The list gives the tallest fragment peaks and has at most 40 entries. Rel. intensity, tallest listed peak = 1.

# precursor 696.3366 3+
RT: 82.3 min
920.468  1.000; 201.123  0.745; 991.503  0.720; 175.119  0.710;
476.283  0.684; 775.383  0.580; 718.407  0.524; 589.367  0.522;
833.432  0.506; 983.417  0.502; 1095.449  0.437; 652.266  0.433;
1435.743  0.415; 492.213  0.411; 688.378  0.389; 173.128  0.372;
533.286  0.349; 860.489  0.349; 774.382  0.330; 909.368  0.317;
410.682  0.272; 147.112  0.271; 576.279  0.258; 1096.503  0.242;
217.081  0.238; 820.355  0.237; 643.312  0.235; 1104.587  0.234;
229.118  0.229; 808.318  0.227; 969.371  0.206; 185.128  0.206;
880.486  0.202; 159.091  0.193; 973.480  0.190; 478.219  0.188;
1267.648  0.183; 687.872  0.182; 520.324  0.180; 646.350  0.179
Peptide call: [Carbamidomethyl]-VNDEHPAYLASDEITTVR
Assignment confidence: 0.65
Close rivals: VNDEH[Carbamidomethyl]PAYLASDEITTVR (0.05)
Observed mass: 2085.988 Da
Peak assignments, taking the likeliest candidate: 173.128 int. TV-CO, 175.119 y1, 185.128 int. LA, 201.123 int. TV, 410.682 b7^2, 476.283 y4, 492.213 b8^2, 589.367 y5, 652.266 b5, 718.407 y6, 820.355 b7, 833.432 y7, 920.468 y8, 983.417 b8, 991.503 y9, 1096.503 b9, 1104.587 y10, 1267.648 y11, 1435.743 y13

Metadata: Sample origin: Mus musculus. Protease: trypsin. MS2 spectra: HCD, acquired on Q Exactive Plus.